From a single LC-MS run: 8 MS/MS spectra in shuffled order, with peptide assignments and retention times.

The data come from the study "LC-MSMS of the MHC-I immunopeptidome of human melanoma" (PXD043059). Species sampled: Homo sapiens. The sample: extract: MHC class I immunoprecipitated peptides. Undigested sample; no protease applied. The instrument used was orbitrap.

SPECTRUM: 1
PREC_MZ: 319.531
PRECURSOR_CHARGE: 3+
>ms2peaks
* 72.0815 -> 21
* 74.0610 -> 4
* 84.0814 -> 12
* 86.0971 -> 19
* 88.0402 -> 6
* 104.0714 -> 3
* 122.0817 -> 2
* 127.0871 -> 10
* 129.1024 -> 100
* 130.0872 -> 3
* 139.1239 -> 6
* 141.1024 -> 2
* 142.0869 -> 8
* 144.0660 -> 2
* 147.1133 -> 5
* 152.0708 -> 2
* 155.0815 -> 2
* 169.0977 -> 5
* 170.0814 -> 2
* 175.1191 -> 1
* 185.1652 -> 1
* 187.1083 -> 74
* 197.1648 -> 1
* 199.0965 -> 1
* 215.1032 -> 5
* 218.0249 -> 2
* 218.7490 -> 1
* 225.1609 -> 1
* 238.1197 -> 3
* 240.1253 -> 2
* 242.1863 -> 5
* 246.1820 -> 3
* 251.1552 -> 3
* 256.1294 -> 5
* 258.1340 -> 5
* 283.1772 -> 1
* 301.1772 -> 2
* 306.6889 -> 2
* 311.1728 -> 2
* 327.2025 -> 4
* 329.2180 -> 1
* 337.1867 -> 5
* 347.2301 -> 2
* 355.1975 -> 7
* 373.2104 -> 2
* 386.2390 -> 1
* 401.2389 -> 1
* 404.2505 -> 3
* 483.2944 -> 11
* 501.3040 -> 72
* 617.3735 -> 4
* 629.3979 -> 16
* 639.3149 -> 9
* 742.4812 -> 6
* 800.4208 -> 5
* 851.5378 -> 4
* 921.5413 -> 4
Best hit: DVIKPGTVK, 99%
Peaks accounted for: {"immonium V": 72.0815, "y1²⁺": 74.0610, "immonium K-NH3": 84.0814, "immonium L/I": 86.0971, "a1": 88.0402, "int. PG-CO": 127.0871, "y1-H2O": 129.1024, "y1-NH3": 130.0872, "y1": 147.1133, "int. PG": 155.0815, "a2": 187.1083, "b2": 215.1032, "int. PGT-H2O": 238.1197, "int. IK": 242.1863, "y2": 246.1820, "y5²⁺": 251.1552, "int. PGT": 256.1294, "int. KPG": 283.1772, "y6-NH3²⁺": 306.6889, "y3-H2O": 329.2180, "y3": 347.2301, "int. PGTV": 355.1975, "y4-H2O": 386.2390, "y4": 404.2505, "y5-H2O": 483.2944, "y5": 501.3040, "y6": 629.3979, "y7": 742.4812}
Eluted at 32.3 min

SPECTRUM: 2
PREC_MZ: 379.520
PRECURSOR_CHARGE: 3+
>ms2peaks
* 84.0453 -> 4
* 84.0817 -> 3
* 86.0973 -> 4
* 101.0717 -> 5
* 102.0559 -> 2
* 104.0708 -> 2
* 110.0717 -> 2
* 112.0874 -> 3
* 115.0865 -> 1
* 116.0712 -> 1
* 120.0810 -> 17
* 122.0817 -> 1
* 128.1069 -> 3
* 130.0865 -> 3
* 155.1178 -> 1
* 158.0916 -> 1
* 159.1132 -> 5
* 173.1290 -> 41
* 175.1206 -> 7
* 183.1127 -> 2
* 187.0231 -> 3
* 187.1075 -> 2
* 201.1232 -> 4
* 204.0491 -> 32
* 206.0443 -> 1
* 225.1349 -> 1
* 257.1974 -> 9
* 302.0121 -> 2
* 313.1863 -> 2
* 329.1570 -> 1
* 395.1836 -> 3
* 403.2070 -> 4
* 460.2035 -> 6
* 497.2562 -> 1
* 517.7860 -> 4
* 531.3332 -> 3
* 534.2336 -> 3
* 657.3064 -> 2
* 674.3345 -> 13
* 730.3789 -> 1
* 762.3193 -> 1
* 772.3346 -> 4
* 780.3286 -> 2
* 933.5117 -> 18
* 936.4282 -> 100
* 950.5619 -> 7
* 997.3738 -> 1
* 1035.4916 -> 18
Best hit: TVFDRDNNR, 99%
Peaks accounted for: {"immonium R-NH3": 112.0874, "immonium F": 120.0810, "y1-NH3": 158.0916, "a2": 173.1290, "y1": 175.1206, "b2-H2O": 183.1127, "b2": 201.1232, "y5-NH3²⁺": 329.1570, "y6²⁺": 395.1836, "y3": 403.2070, "y7-NH3²⁺": 460.2035, "int. FDRD": 534.2336, "y5-NH3": 657.3064, "y5": 674.3345, "y6-NH3": 772.3346, "y7": 936.4282, "y8": 1035.4916}
Eluted at 24.9 min

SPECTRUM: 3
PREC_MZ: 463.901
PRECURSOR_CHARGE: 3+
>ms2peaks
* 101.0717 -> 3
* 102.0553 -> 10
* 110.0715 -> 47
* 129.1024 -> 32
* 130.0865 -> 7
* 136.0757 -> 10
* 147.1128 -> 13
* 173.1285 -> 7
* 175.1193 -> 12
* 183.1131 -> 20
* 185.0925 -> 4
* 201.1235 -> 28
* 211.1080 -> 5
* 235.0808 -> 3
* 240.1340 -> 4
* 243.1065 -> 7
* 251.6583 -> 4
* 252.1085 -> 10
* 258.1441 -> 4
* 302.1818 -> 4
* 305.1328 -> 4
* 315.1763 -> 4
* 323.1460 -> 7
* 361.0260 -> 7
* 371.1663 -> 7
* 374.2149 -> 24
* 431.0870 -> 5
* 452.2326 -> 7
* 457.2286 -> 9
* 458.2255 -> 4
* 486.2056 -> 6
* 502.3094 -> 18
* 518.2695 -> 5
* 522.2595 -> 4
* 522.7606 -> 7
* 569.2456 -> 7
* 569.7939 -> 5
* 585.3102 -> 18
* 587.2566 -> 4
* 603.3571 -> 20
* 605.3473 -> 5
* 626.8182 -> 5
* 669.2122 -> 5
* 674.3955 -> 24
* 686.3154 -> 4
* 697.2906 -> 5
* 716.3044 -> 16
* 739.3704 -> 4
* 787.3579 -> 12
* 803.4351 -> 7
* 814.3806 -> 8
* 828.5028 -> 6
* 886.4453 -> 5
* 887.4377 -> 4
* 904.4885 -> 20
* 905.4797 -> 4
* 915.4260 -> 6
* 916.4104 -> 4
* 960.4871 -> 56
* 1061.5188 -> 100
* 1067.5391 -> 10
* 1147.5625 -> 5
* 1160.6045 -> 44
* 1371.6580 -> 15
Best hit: HNAYTEATKAQR, 99%
Peaks accounted for: {"immonium Q": 101.0717, "immonium E": 102.0553, "immonium H": 110.0715, "immonium Y": 136.0757, "y1": 175.1193, "b2-NH3": 235.0808, "y4²⁺": 251.6583, "b2": 252.1085, "y5²⁺": 302.1818, "b3-H2O": 305.1328, "b3": 323.1460, "y3": 374.2149, "precursor-NH3³⁺": 458.2255, "b4": 486.2056, "y4": 502.3094, "b5-H2O": 569.2456, "y10²⁺": 569.7939, "b5": 587.2566, "y5": 603.3571, "y11²⁺": 626.8182, "y6": 674.3955, "b6": 716.3044, "y7": 803.4351, "y8": 904.4885, "y9": 1067.5391}
Eluted at 17.3 min

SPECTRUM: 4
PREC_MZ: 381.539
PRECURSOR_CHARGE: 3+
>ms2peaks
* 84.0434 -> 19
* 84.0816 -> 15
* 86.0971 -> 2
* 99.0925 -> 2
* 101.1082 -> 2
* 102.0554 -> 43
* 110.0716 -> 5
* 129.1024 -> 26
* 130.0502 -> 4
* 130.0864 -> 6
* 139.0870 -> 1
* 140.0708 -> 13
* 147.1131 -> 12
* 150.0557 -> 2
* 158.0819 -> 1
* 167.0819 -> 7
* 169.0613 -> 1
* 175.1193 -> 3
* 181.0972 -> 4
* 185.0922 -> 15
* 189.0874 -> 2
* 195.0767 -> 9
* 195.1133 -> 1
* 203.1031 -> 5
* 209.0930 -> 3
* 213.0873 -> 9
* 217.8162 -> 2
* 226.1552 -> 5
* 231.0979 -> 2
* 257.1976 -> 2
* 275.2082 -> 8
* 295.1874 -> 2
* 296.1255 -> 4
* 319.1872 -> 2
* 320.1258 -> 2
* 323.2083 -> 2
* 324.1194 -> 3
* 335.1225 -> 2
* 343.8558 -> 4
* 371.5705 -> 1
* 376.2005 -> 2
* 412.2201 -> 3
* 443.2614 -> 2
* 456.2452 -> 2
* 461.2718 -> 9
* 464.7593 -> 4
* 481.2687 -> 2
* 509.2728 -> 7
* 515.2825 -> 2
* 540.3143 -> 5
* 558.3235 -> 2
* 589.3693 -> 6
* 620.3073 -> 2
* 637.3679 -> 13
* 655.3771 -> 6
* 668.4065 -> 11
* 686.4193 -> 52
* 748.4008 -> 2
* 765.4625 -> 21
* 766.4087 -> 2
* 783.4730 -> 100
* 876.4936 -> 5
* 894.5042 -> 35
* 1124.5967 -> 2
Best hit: ETEPPKGEKK, 99%
Peaks accounted for: {"immonium E-H2O": 84.0434, "immonium K-NH3": 84.0816, "immonium K": 101.1082, "a1": 102.0554, "y1-H2O": 129.1024, "y1-NH3": 130.0864, "y1": 147.1131, "int. PP": 195.1133, "a2": 203.1031, "b2-H2O": 213.0873, "int. PK": 226.1552, "b2": 231.0979, "y2-H2O": 257.1976, "y2": 275.2082, "y5²⁺": 295.1874, "int. PPK": 323.2083, "int. PKGE": 412.2201, "y4-H2O": 443.2614, "y4": 461.2718, "int. PPKGE": 509.2728, "int. PKGEK": 540.3143, "y5": 589.3693, "int. PPKGEK": 637.3679, "y6-H2O": 668.4065, "y6": 686.4193, "y7-H2O": 765.4625, "y7": 783.4730, "y8-H2O": 894.5042}
Eluted at 11.2 min

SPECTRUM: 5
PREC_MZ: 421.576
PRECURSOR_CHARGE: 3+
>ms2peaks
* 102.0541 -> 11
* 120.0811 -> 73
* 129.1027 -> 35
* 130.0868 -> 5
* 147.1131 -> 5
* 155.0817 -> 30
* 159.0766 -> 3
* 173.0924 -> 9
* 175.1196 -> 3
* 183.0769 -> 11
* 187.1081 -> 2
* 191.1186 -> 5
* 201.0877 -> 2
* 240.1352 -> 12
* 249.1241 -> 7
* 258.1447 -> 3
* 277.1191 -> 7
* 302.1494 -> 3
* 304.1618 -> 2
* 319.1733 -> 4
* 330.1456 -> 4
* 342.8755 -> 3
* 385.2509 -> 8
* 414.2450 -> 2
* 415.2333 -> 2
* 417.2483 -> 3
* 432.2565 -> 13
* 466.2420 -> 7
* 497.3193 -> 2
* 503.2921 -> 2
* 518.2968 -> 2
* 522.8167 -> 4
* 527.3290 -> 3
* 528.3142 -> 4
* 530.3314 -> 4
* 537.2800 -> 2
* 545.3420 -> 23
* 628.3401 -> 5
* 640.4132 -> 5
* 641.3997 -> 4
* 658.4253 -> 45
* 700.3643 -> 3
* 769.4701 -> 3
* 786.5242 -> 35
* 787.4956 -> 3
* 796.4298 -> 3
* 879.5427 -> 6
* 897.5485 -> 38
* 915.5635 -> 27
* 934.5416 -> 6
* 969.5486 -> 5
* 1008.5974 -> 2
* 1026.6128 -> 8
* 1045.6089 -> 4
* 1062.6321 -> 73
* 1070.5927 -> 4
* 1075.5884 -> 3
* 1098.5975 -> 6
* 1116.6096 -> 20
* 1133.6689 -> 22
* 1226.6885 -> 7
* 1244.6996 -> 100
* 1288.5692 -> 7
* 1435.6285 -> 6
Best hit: EAFEKLIREK, 99%
Peaks accounted for: {"a1": 102.0541, "immonium F": 120.0811, "y1-H2O": 129.1027, "y1-NH3": 130.0868, "y1": 147.1131, "a2": 173.0924, "b2-H2O": 183.0769, "b2": 201.0877, "int. FE-CO": 249.1241, "y2-H2O": 258.1447, "int. FE": 277.1191, "b3-H2O": 330.1456, "y6-NH3²⁺": 385.2509, "y3-H2O": 414.2450, "y3-NH3": 415.2333, "y3": 432.2565, "int. FEKL": 518.2968, "y8-H2O²⁺": 522.8167, "y4-H2O": 527.3290, "y4-NH3": 528.3142, "y4": 545.3420, "y5-H2O": 640.4132, "y5-NH3": 641.3997, "y5": 658.4253, "b6-H2O": 700.3643, "y6": 786.5242, "y7-H2O": 897.5485, "y7": 915.5635, "b8-H2O": 969.5486, "y8-NH3": 1045.6089, "y8": 1062.6321, "b9-H2O": 1098.5975, "b9": 1116.6096, "y9": 1133.6689}
Eluted at 46.6 min

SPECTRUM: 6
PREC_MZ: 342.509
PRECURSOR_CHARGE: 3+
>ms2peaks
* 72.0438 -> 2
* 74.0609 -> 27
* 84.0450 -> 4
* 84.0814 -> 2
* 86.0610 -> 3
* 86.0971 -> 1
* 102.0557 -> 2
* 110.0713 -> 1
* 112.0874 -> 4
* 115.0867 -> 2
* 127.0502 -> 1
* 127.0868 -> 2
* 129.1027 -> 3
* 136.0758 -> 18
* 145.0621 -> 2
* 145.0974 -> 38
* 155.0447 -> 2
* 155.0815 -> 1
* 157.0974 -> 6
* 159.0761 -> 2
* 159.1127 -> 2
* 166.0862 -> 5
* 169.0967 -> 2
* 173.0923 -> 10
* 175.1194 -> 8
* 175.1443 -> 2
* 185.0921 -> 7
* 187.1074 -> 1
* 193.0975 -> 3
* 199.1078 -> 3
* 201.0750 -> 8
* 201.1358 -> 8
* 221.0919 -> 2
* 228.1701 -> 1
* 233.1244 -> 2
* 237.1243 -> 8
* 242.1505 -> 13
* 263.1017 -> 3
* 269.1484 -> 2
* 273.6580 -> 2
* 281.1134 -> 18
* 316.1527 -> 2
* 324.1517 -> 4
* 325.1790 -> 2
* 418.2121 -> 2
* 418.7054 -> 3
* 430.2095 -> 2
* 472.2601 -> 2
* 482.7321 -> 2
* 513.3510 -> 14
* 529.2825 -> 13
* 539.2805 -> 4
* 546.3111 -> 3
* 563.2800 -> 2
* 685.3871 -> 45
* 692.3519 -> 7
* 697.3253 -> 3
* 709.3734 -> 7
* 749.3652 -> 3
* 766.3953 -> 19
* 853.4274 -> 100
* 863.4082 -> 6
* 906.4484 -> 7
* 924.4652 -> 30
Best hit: TASGYGGTRR, 99%
Peaks accounted for: {"a1": 74.0609, "immonium R-NH3": 112.0874, "int. SG-H2O": 127.0502, "immonium Y": 136.0758, "int. SG": 145.0621, "a2": 145.0974, "b2-H2O": 155.0815, "int. AS": 159.0761, "b2": 173.0923, "y1": 175.1194, "int. GY-CO": 193.0975, "int. GY": 221.0919, "y5²⁺": 273.6580, "y8-H2O²⁺": 418.2121, "y8-NH3²⁺": 418.7054, "y4-NH3": 472.2601, "y5-NH3": 529.2825, "y5": 546.3111, "y6-NH3": 692.3519, "y6": 709.3734, "y7-NH3": 749.3652, "y7": 766.3953, "y8": 853.4274, "y9-H2O": 906.4484, "y9": 924.4652}
Eluted at 13.7 min

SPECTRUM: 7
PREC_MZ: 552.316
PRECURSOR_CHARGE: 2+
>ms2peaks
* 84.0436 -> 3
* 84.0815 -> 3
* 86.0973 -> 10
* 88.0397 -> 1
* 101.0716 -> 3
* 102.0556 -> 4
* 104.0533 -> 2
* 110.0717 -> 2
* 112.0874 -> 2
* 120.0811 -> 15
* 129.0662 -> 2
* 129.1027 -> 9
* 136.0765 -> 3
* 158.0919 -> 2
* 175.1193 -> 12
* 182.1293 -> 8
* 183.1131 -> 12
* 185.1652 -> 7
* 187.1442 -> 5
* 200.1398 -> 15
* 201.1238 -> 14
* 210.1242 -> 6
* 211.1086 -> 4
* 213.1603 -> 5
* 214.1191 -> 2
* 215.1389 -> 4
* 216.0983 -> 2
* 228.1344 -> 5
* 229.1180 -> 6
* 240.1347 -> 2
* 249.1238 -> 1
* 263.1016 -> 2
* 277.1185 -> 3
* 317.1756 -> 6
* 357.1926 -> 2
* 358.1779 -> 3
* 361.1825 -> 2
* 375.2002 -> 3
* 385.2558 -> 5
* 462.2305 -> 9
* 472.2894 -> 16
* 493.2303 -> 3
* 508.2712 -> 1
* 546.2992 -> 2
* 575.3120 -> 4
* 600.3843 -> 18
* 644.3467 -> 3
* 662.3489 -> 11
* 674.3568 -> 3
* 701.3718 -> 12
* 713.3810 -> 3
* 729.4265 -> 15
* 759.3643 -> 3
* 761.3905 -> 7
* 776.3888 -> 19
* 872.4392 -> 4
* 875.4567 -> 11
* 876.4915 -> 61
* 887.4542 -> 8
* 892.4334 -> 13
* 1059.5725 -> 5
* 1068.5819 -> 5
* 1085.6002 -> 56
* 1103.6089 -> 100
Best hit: QVFEKSPLR, 99%
Peaks accounted for: {"immonium E-H2O": 84.0436, "immonium K-NH3": 84.0815, "immonium L/I": 86.0973, "a1": 101.0716, "immonium E": 102.0556, "immonium R-NH3": 112.0874, "immonium F": 120.0811, "y1-NH3": 158.0919, "y1": 175.1193, "a2": 200.1398, "b2-H2O": 210.1242, "b2-NH3": 211.1086, "b2": 228.1344, "b3-H2O": 357.1926, "b3-NH3": 358.1779, "b3": 375.2002, "y3": 385.2558, "y4": 472.2894, "y5": 600.3843, "y6": 729.4265, "y7": 876.4915}
Eluted at 40.6 min

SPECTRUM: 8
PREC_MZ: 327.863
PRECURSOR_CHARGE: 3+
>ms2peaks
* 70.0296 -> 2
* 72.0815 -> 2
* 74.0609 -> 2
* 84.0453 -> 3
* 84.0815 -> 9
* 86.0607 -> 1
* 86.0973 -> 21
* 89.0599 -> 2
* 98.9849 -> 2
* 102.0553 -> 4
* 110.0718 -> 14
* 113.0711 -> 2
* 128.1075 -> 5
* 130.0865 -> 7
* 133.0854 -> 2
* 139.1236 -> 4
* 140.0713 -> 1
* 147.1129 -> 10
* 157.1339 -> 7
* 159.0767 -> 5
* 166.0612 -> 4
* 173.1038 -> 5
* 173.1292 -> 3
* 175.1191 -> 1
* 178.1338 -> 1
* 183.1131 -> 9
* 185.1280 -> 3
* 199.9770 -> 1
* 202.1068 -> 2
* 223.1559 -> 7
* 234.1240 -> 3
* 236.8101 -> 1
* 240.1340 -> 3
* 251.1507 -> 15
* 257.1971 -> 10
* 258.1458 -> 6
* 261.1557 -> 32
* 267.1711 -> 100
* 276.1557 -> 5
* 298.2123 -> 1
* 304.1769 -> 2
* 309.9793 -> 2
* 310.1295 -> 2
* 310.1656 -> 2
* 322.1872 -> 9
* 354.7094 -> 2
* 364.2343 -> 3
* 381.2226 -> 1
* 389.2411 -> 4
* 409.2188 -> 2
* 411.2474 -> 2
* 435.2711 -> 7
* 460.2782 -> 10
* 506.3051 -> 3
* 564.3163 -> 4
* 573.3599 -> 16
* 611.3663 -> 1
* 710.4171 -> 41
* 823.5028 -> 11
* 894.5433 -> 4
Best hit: SALHIAIEK, 99%
Peaks accounted for: {"y1²⁺": 74.0609, "immonium E-H2O": 84.0453, "immonium K-NH3": 84.0815, "immonium L/I": 86.0973, "immonium E": 102.0553, "immonium H": 110.0718, "y1-NH3": 130.0865, "y1": 147.1129, "b2": 159.0767, "y2-H2O": 258.1458, "y2": 276.1557, "int. IAI": 298.2123, "precursor-NH3³⁺": 322.1872, "int. LHI": 364.2343, "a4": 381.2226, "y3": 389.2411, "b4": 409.2188, "int. ALHI": 435.2711, "y4": 460.2782, "y5": 573.3599, "y6": 710.4171, "y7": 823.5028, "y8": 894.5433}
Eluted at 48.0 min